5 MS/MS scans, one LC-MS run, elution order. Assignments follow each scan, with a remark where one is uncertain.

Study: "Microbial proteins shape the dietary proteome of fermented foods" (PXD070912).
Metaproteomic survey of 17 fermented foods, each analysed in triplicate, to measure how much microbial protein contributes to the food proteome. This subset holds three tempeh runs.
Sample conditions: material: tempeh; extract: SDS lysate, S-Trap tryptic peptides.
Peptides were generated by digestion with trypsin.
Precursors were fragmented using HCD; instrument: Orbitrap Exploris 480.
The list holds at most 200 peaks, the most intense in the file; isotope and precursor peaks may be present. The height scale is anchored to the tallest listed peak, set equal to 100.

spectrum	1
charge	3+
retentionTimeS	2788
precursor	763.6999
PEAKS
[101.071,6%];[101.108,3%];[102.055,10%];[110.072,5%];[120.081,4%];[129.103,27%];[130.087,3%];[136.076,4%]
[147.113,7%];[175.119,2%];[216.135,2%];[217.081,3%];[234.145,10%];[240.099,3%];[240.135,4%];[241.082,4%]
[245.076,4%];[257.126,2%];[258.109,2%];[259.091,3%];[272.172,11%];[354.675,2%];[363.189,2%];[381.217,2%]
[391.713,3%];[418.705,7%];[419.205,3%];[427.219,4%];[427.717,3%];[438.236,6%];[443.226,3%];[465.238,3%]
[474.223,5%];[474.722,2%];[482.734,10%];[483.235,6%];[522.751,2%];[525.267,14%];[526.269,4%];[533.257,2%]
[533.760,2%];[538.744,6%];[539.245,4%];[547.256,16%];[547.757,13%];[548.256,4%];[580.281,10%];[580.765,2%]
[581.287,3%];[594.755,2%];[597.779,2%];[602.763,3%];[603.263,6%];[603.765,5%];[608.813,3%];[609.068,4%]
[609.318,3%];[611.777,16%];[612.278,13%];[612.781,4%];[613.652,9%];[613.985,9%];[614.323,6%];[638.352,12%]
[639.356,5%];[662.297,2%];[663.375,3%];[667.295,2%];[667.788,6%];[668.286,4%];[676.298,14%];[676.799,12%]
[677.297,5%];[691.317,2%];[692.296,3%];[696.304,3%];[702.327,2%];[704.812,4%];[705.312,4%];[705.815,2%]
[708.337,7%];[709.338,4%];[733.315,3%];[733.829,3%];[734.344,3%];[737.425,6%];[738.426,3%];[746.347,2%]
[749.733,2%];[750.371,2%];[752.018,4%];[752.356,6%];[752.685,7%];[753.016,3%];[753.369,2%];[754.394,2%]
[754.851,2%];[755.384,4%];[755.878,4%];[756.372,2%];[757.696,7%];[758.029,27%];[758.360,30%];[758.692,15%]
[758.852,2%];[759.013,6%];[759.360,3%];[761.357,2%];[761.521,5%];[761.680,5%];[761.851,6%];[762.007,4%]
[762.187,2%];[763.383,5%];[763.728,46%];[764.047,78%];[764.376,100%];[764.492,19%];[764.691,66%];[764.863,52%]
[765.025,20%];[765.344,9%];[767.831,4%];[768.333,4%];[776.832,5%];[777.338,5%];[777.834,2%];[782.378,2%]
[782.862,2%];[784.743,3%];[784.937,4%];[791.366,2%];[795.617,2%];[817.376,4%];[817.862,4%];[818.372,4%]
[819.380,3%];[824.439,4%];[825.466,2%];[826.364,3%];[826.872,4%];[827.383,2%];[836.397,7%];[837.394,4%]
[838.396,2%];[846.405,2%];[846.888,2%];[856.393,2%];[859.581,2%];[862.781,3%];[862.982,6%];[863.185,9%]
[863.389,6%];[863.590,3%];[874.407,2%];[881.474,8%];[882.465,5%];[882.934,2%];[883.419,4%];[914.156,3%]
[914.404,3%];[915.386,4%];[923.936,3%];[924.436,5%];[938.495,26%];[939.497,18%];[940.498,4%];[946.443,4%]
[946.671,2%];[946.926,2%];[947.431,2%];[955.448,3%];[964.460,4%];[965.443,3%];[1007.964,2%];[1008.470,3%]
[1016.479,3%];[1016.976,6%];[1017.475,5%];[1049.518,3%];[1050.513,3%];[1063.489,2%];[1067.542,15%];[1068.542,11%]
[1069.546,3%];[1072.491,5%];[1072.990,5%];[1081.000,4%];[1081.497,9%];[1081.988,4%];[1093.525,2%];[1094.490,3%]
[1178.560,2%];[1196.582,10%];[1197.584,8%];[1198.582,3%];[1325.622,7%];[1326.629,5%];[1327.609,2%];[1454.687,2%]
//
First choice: KQ(deam)GQHQQQEEEGGSVLSGFSK - uncertain; KQGQ(deam)HQQQEEEGGSVLSGFSK - uncertain
Measured neutral mass: 2288.078 Da
Peak assignments for the first candidate:
| m/z | ion |
|---|---|
| 147.11 | y1 +K |
| 234.15 | y2 +S |
| 381.22 | y3 +F |
| 438.24 | y4 +G |
| 525.27 | y5 +S |
| 638.35 | y6 +L |
| 737.43 | y7 +V |
| 881.47 | y9 +GS |
| 938.50 | y10 +G |
| 1067.54 | y11 +E |
| 1196.58 | y12 +E |
| 1325.62 | y13 +E |
| 791.37 | y15²⁺ +QQ |
| 923.94 | y17²⁺ +HQ |
| 1016.48 | y19²⁺ +GQ |
| 1081.00 | y20²⁺ +Q(deam) |
| 443.23 | b4 |
| 580.28 | b5 +H |
| 708.34 | b6 +Q |
| 354.68 | b6²⁺ |
| 836.40 | b7 +Q |
| 418.71 | b7²⁺ |
| 964.46 | b8 +Q |
| 482.73 | b8²⁺ |
| 547.26 | b9²⁺ +E |
| 611.78 | b10²⁺ +E |
| 676.30 | b11²⁺ +E |
| 704.81 | b12²⁺ +G |
| 733.32 | b13²⁺ +G |
| 776.83 | b14²⁺ +S |
| 826.36 | b15²⁺ +V |
| 129.10 | y1-H2O |
| 130.09 | y1-NH3 |
| 216.14 | y2-H2O |
| 1049.52 | y11-H2O |
| 1178.56 | y12-H2O |
| 782.86 | y15-NH3²⁺ |
| 846.41 | y16-H2O²⁺ |
| 846.89 | y16-NH3²⁺ |
| 1007.96 | y19-NH3²⁺ |
| 1072.49 | y20-NH3²⁺ |
| 240.14 | b2-H2O |
| 691.32 | b6-NH3 |
| 946.44 | b8-H2O |
| 474.22 | b8-NH3²⁺ |
| 538.74 | b9-NH3²⁺ |
| 603.26 | b10-NH3²⁺ |
| 667.30 | b11-H2O²⁺ |
| 667.79 | b11-NH3²⁺ |
| 767.83 | b14-H2O²⁺ |
| 817.86 | b15-NH3²⁺ |
| 874.41 | b16-NH3²⁺ |
| 101.11 | a1 |
| 757.70 | precursor-H2O³⁺ |
| 240.10 | internal-QE-H2O |
| 241.08 | internal-EE-H2O |
| 257.13 | internal-QQ |
| 258.11 | internal-QE |
| 259.09 | internal-EE |
| 101.07 | imm Q |
| 102.06 | imm E |
| 110.07 | imm H |
| 120.08 | imm F |
| 419.21 | b7²⁺ M+1 |
| 474.72 | b8-NH3²⁺ M+1 |
| 483.24 | b8²⁺ M+1 |
| 526.27 | y5 M+1 |
| 539.25 | b9-NH3²⁺ M+1 |
| 547.76 | b9²⁺ M+1 |
| 548.26 | b9²⁺ M+2 |
| 581.29 | b5 M+1 |
| 603.77 | b10-NH3²⁺ M+1 |
| 612.28 | b10²⁺ M+1 |
| 612.78 | b10²⁺ M+2 |
| 639.36 | y6 M+1 |
| 668.29 | b11-NH3²⁺ M+1 |
| 676.80 | b11²⁺ M+1 |
| 677.30 | b11²⁺ M+2 |
| 705.31 | b12²⁺ M+1 |
| 705.82 | b12²⁺ M+2 |
| 709.34 | b6 M+1 |
| 738.43 | y7 M+1 |
| 768.33 | b14-H2O²⁺ M+1 |
| 777.34 | b14²⁺ M+1 |
| 777.83 | b14²⁺ M+2 |
| 826.87 | b15²⁺ M+1 |
| 837.39 | b7 M+1 |
| 838.40 | b7 M+2 |
| 924.44 | y17²⁺ M+1 |
| 939.50 | y10 M+1 |
| 940.50 | y10 M+2 |
| 1008.47 | y19-NH3²⁺ M+1 |
| 1016.98 | y19²⁺ M+1 |
| 1017.48 | y19²⁺ M+2 |
| 1050.51 | y11-H2O M+1 |
| 1068.54 | y11 M+1 |
| 1069.55 | y11 M+2 |
| 1072.99 | y20-NH3²⁺ M+1 |
| 1081.50 | y20²⁺ M+1 |
| 1197.58 | y12 M+1 |
| 1198.58 | y12 M+2 |
| 1326.63 | y13 M+1 |

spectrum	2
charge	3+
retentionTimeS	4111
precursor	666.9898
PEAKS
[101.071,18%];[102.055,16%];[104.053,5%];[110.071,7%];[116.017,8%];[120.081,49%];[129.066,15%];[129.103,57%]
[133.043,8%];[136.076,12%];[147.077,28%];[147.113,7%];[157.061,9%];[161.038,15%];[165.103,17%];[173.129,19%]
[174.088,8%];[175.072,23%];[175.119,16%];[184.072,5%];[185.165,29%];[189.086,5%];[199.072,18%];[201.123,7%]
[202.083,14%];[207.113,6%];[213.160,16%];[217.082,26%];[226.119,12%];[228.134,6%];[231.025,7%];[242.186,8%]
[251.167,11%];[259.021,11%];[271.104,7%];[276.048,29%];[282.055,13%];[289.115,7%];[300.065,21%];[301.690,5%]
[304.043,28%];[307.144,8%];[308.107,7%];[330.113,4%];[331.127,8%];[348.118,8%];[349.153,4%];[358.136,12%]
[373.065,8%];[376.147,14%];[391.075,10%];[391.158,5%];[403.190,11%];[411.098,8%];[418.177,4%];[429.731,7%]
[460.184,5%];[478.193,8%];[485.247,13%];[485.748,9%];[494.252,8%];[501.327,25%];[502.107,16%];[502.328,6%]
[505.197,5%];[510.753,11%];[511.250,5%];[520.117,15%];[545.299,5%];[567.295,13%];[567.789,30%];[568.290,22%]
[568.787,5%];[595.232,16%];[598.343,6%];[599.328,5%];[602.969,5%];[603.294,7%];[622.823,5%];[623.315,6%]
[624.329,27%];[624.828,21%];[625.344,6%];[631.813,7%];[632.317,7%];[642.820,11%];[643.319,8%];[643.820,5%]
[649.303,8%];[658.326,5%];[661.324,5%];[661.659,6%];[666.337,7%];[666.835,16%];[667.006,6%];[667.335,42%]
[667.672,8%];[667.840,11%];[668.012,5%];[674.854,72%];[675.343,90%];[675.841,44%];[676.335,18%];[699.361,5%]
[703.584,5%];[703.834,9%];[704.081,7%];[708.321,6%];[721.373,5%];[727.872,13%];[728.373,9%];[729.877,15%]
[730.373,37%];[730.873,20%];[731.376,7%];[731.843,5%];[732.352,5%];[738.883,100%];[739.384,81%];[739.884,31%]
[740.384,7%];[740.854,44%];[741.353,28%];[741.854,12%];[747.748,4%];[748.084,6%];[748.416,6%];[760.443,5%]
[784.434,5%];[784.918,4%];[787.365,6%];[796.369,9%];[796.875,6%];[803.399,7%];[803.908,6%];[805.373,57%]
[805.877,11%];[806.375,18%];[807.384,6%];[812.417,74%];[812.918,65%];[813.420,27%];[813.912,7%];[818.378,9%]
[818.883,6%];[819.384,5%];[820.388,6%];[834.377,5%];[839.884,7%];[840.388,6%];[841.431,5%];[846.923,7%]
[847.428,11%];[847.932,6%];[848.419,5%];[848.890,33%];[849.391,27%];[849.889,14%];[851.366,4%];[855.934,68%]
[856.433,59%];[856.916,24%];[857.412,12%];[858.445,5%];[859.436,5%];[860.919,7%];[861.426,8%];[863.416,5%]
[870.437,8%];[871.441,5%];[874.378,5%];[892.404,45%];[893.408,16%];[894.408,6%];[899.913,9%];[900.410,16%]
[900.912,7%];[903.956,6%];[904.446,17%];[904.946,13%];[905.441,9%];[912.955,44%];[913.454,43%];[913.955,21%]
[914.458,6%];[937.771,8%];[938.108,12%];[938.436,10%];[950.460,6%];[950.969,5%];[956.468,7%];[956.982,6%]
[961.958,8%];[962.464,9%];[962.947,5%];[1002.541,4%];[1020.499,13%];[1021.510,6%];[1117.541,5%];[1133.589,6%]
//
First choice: SSNSFQTLFENQN(deam)GRIR - probable
Calculated monoisotopic mass: 1997.9555 Da
Mass error: -4.0 ppm
Share of listed intensity explained: 44%
Measured neutral mass: 1997.948 Da
Peak assignments:
| m/z | ion |
|---|---|
| 175.12 | y1 +R |
| 501.33 | y4 +GRI |
| 251.17 | y4²⁺ |
| 429.73 | y7²⁺ +NQN(deam) |
| 494.25 | y8²⁺ +E |
| 567.79 | y9²⁺ +F |
| 624.33 | y10²⁺ +L |
| 674.85 | y11²⁺ +T |
| 738.88 | y12²⁺ +Q |
| 812.42 | y13²⁺ +F |
| 855.93 | y14²⁺ +S |
| 912.96 | y15²⁺ +N |
| 956.47 | y16²⁺ +S |
| 175.07 | b2 +SS |
| 289.12 | b3 +N |
| 376.15 | b4 +S |
| 599.33 | y5-NH3 |
| 841.43 | y7-NH3 |
| 485.25 | y8-H2O²⁺ |
| 1117.54 | y9-NH3 |
| 729.88 | y12-H2O²⁺ |
| 730.37 | y12-NH3²⁺ |
| 846.92 | y14-H2O²⁺ |
| 847.43 | y14-NH3²⁺ |
| 903.96 | y15-H2O²⁺ |
| 904.45 | y15-NH3²⁺ |
| 157.06 | b2-H2O |
| 271.10 | b3-H2O |
| 358.14 | b4-H2O |
| 147.08 | a2 |
| 661.32 | precursor-NH3³⁺ |
| 174.09 | internal-SN-CO |
| 184.07 | internal-SN-H2O |
| 202.08 | internal-SN |
| 349.15 | internal-NSF |
| 101.07 | imm Q |
| 102.06 | imm E |
| 120.08 | imm F |
| 485.75 | y8-H2O²⁺ M+1 |
| 502.33 | y4 M+1 |
| 568.29 | y9²⁺ M+1 |
| 568.79 | y9²⁺ M+2 |
| 624.83 | y10²⁺ M+1 |
| 661.66 | precursor-NH3³⁺ M+1 |
| 730.87 | y12-NH3²⁺ M+1 |
| 731.38 | y12-NH3²⁺ M+2 |
| 739.38 | y12²⁺ M+1 |
| 739.88 | y12²⁺ M+2 |
| 740.38 | y12²⁺ M+3 |
| 812.92 | y13²⁺ M+1 |
| 813.42 | y13²⁺ M+2 |
| 847.93 | y14-NH3²⁺ M+1 |
| 856.43 | y14²⁺ M+1 |
| 904.95 | y15-NH3²⁺ M+1 |
| 905.44 | y15-NH3²⁺ M+2 |
| 913.45 | y15²⁺ M+1 |
| 913.96 | y15²⁺ M+2 |
| 914.46 | y15²⁺ M+3 |

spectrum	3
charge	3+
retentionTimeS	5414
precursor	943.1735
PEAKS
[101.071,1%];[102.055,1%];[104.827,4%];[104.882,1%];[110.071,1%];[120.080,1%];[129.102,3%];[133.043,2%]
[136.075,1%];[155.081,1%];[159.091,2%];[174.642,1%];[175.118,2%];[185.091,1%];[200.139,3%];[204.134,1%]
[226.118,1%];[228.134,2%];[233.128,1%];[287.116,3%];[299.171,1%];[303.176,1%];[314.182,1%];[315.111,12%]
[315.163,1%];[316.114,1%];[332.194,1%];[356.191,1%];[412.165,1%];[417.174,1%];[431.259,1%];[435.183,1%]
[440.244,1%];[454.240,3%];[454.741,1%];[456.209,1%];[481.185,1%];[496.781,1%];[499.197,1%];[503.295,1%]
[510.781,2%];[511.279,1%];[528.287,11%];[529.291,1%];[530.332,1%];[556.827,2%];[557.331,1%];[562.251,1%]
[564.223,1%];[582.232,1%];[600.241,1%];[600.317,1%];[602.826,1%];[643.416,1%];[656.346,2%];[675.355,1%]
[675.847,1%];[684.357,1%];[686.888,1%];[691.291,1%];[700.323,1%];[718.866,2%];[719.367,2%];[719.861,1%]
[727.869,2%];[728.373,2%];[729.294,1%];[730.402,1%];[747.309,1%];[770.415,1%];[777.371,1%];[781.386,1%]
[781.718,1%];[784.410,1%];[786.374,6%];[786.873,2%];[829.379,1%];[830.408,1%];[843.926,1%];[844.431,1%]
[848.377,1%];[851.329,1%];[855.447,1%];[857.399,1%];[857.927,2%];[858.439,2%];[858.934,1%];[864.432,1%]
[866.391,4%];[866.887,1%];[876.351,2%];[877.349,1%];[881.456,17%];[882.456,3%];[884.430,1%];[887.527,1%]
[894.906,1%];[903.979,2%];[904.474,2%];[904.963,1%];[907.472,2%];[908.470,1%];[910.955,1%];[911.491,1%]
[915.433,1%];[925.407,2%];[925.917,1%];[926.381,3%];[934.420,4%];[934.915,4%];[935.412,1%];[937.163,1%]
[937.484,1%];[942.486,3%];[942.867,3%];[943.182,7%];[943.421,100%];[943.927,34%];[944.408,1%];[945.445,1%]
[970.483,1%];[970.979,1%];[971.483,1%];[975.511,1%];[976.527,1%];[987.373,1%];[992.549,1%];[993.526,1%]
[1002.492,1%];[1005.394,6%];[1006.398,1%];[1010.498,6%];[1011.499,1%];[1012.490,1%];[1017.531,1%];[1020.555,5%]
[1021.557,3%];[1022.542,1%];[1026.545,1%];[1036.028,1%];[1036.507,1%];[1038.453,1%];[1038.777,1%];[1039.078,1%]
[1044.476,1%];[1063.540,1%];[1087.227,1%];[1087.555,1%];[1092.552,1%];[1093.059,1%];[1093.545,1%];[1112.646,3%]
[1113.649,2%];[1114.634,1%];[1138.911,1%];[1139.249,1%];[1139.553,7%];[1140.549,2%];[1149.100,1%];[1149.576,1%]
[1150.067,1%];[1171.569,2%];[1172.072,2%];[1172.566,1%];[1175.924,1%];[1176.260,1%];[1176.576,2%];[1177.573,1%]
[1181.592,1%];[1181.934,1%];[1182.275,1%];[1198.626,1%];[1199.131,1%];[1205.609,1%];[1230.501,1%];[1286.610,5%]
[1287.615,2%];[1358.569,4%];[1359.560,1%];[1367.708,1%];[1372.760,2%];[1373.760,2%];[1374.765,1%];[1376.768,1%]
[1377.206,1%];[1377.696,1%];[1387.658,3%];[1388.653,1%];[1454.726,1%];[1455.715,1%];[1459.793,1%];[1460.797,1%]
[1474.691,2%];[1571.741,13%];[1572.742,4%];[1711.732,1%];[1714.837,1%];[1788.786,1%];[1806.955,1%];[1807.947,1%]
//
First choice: TLN(deam)RNGLHLPSYSPYPQMIIVVQGK with an M+1 precursor - probable
Calculated monoisotopic mass: 2825.4898 Da
Share of listed intensity explained: 17%
Measured neutral mass: 2826.499 Da (M+1 peak)
Peak assignments:
| m/z | ion |
|---|---|
| 204.13 | y2 +GK |
| 332.19 | y3 +Q |
| 431.26 | y4 +V |
| 530.33 | y5 +V |
| 643.42 | y6 +I |
| 887.53 | y8 +MI |
| 1112.65 | y10 +PQ |
| 556.83 | y10²⁺ |
| 1372.76 | y12 +PY |
| 686.89 | y12²⁺ |
| 1459.79 | y13 +S |
| 730.40 | y13²⁺ |
| 855.45 | y15²⁺ +SY |
| 1806.96 | y16 +P |
| 903.98 | y16²⁺ |
| 600.32 | b5 |
| 770.42 | b7 +GL |
| 907.47 | b8 +H |
| 454.24 | b8²⁺ |
| 1020.56 | b9 +L |
| 510.78 | b9²⁺ |
| 602.83 | b11²⁺ +PS |
| 1367.71 | b12 +Y |
| 684.36 | b12²⁺ |
| 1454.73 | b13 +S |
| 727.87 | b13²⁺ |
| 1714.84 | b15 +PY |
| 857.93 | b15²⁺ |
| 970.48 | b17²⁺ +PQ |
| 1092.55 | b19²⁺ +MI |
| 1149.10 | b20²⁺ +I |
| 1198.63 | b21²⁺ +V |
| 129.10 | y1-H2O |
| 314.18 | y3-H2O |
| 315.16 | y3-NH3 |
| 675.36 | b12-H2O²⁺ |
| 675.85 | b12-NH3²⁺ |
| 718.87 | b13-H2O²⁺ |
| 937.16 | precursor-NH3³⁺ |
| 435.18 | internal-PSYS |
| 101.07 | imm Q |
| 110.07 | imm H |
| 136.08 | imm Y |
| 454.74 | b8²⁺ M+1 |
| 511.28 | b9²⁺ M+1 |
| 557.33 | y10²⁺ M+1 |
| 719.37 | b13-H2O²⁺ M+1 |
| 728.37 | b13²⁺ M+1 |
| 904.47 | y16²⁺ M+1 |
| 908.47 | b8 M+1 |
| 970.98 | b17²⁺ M+1 |
| 971.48 | b17²⁺ M+2 |
| 1021.56 | b9 M+1 |
| 1093.06 | b19²⁺ M+1 |
| 1113.65 | y10 M+1 |
| 1199.13 | b21²⁺ M+1 |
| 1373.76 | y12 M+1 |
| 1374.77 | y12 M+2 |
| 1460.80 | y13 M+1 |
| 1807.95 | y16 M+1 |

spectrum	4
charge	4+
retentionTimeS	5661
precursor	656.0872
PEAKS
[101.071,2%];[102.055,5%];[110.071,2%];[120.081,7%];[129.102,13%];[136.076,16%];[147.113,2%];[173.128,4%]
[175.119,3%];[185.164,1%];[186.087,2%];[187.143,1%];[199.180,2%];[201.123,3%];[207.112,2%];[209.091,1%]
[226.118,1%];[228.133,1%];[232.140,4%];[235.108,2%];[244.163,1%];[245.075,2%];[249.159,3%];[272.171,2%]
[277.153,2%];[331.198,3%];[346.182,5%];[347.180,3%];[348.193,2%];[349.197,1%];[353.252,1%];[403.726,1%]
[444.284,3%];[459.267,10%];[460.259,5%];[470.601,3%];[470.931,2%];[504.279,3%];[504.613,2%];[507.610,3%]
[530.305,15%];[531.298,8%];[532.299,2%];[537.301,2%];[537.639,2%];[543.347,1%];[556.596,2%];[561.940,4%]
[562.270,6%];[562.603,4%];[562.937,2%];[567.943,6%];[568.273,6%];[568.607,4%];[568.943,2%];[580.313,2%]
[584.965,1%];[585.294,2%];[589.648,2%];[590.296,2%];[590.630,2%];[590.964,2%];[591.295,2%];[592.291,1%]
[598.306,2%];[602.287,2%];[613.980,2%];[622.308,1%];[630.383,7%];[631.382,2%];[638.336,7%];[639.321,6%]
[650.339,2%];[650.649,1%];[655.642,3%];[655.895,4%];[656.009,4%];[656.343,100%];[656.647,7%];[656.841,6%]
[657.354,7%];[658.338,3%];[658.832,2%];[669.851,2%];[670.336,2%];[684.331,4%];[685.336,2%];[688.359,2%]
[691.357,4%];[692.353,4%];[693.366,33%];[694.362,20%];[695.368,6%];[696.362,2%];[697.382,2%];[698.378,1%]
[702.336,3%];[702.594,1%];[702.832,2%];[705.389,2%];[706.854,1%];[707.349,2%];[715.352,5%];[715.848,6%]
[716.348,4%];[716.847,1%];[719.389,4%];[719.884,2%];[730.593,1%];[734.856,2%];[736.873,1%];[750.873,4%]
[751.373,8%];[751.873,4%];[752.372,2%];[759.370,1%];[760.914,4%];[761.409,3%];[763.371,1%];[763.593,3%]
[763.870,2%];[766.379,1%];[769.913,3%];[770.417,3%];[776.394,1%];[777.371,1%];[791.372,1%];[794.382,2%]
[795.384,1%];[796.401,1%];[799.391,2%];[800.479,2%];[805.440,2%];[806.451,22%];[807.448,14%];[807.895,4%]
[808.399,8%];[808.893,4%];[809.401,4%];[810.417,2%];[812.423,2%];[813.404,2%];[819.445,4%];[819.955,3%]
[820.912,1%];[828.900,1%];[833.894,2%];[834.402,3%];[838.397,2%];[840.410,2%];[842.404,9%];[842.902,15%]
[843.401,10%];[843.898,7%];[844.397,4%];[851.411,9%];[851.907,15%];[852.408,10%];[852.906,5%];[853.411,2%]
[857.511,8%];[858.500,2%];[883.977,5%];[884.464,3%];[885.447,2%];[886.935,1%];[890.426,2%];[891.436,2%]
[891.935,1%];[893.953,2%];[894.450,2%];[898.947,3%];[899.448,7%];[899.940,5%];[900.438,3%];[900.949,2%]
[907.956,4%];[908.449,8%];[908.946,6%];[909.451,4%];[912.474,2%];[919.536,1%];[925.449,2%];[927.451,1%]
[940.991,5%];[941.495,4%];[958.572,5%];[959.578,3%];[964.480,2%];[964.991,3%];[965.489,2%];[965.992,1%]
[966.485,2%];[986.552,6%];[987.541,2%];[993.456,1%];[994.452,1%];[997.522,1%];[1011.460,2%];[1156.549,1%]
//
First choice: KNAMFVPHYN(deam)LNANSIIYALNGR - outside chance; KNAMFVPHYNLN(deam)ANSIIYALNGR - outside chance; KNAMFVPHYNLNAN(deam)SIIYALNGR - outside chance
Measured neutral mass: 2620.320 Da
Peak assignments for the first candidate:
| m/z | ion |
|---|---|
| 175.12 | y1 +R |
| 232.14 | y2 +G |
| 346.18 | y3 +N |
| 459.27 | y4 +L |
| 530.31 | y5 +A |
| 693.37 | y6 +Y |
| 806.45 | y7 +I |
| 403.73 | y7²⁺ |
| 919.54 | y8 +I |
| 691.36 | b6 |
| 602.29 | b10²⁺ |
| 715.85 | b12²⁺ +LN |
| 751.37 | b13²⁺ +A |
| 808.40 | b14²⁺ +N |
| 851.91 | b15²⁺ +S |
| 908.45 | b16²⁺ +I |
| 964.99 | b17²⁺ +I |
| 840.41 | y15-NH3²⁺ |
| 226.12 | b2-NH3 |
| 770.42 | b7-H2O |
| 706.85 | b12-H2O²⁺ |
| 707.35 | b12-NH3²⁺ |
| 799.39 | b14-H2O²⁺ |
| 842.90 | b15-H2O²⁺ |
| 899.45 | b16-H2O²⁺ |
| 173.13 | internal-SI-CO |
| 186.09 | internal-NA |
| 201.12 | internal-SI |
| 207.11 | internal-YA-CO |
| 228.13 | internal-LN |
| 235.11 | internal-YA |
| 249.16 | internal-IY-CO |
| 277.15 | internal-IY |
| 348.19 | internal-IYA |
| 110.07 | imm H |
| 120.08 | imm F |
| 136.08 | imm Y |
| 716.35 | b12²⁺ M+1 |
| 716.85 | b12²⁺ M+2 |
| 751.87 | b13²⁺ M+1 |
| 752.37 | b13²⁺ M+2 |
| 807.45 | y7 M+1 |
| 808.89 | b14²⁺ M+1 |
| 809.40 | b14²⁺ M+2 |
| 843.40 | b15-H2O²⁺ M+1 |
| 843.90 | b15-H2O²⁺ M+2 |
| 844.40 | b15-H2O²⁺ M+3 |
| 852.41 | b15²⁺ M+1 |
| 852.91 | b15²⁺ M+2 |
| 853.41 | b15²⁺ M+3 |
| 908.95 | b16²⁺ M+1 |
| 909.45 | b16²⁺ M+2 |
| 965.49 | b17²⁺ M+1 |
| 965.99 | b17²⁺ M+2 |
| 966.49 | b17²⁺ M+3 |

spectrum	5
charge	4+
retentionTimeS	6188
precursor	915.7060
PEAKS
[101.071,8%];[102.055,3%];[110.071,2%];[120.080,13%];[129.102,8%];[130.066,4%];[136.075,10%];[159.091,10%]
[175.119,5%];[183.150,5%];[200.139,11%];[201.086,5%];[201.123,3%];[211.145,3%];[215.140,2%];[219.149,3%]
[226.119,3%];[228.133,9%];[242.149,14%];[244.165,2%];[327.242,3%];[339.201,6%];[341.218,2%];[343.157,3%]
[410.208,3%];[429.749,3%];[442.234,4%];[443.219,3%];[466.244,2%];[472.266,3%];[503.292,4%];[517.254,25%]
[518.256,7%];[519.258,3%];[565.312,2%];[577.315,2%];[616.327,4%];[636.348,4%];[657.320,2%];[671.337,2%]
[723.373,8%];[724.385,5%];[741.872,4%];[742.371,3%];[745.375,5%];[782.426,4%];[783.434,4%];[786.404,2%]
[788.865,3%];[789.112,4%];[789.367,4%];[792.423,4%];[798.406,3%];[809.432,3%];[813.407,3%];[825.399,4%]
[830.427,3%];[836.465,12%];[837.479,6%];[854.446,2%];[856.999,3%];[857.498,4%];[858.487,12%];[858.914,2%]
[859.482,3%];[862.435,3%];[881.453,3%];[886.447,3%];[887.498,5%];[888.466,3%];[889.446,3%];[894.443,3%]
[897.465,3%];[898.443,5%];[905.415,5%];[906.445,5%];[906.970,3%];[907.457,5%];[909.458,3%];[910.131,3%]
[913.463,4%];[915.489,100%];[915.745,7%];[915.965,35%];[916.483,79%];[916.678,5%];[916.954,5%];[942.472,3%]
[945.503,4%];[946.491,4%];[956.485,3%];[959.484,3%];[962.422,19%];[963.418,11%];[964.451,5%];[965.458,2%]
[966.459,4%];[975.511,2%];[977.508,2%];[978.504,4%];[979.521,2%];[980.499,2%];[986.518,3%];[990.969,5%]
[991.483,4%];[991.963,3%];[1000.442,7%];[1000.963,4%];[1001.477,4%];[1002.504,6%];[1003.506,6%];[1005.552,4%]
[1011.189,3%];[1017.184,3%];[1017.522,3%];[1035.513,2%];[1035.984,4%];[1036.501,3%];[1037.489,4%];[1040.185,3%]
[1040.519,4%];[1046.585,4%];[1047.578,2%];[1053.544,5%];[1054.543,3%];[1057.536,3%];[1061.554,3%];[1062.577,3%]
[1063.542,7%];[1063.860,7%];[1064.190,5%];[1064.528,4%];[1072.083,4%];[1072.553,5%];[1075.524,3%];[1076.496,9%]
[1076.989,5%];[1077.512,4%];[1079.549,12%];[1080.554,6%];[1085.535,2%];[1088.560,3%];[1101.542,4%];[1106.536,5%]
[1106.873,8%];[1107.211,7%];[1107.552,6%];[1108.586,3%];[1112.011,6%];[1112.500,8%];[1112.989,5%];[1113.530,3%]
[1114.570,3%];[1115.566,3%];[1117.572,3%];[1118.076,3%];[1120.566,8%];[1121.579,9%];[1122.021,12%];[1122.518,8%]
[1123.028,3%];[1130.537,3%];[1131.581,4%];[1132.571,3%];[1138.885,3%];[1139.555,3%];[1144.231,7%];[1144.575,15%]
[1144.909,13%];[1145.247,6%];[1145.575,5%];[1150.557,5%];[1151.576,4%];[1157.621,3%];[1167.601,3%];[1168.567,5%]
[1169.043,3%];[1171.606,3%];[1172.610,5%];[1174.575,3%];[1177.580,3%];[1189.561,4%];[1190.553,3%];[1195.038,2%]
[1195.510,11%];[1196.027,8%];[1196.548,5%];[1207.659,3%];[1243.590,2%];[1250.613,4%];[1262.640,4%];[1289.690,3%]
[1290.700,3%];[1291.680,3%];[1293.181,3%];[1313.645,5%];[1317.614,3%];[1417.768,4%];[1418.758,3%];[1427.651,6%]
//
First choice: VN(deam)GVAPGPVWTPIQPASKPAEMIQ(deam)NLGC(cam)EVPMNR - uncertain; VN(deam)GVAPGPVWTPIQPASKPAEMIQN(deam)LGC(cam)EVPMNR - outside chance; VN(deam)GVAPGPVWTPIQPASKPAEMIQNLGC(cam)EVPMNR with an M+1 precursor - outside chance; VN(deam)GVAPGPVWTPIQ(deam)PASKPAEMIQNLGC(cam)EVPMNR - outside chance
Measured neutral mass: 3658.795 Da
Peak assignments for the first candidate:
| m/z | ion |
|---|---|
| 175.12 | y1 +R |
| 517.25 | y4 +PMN |
| 616.33 | y5 +V |
| 745.38 | y6 +E |
| 905.42 | y7 +C(cam) |
| 962.42 | y8 +G |
| 1075.52 | y9 +L |
| 1189.56 | y10 +N |
| 1122.02 | y20²⁺ |
| 442.23 | b5 |
| 792.42 | b9 |
| 978.50 | b10 +W |
| 1079.55 | b11 +T |
| 1289.69 | b13 +PI |
| 1417.77 | b14 +Q |
| 1171.61 | b23²⁺ |
| 1293.18 | b25²⁺ +Q(deam)N |
| 1113.53 | y20-NH3²⁺ |
| 1061.55 | b11-H2O |
| 226.12 | internal-APG |
| 228.13 | internal-GVA |
| 339.20 | internal-PIQ |
| 101.07 | imm Q |
| 102.06 | imm E |
| 159.09 | imm W |
| 518.26 | y4 M+1 |
| 519.26 | y4 M+2 |
| 963.42 | y8 M+1 |
| 1080.55 | b11 M+1 |
| 1122.52 | y20²⁺ M+1 |
| 1123.03 | y20²⁺ M+2 |
| 1290.70 | b13 M+1 |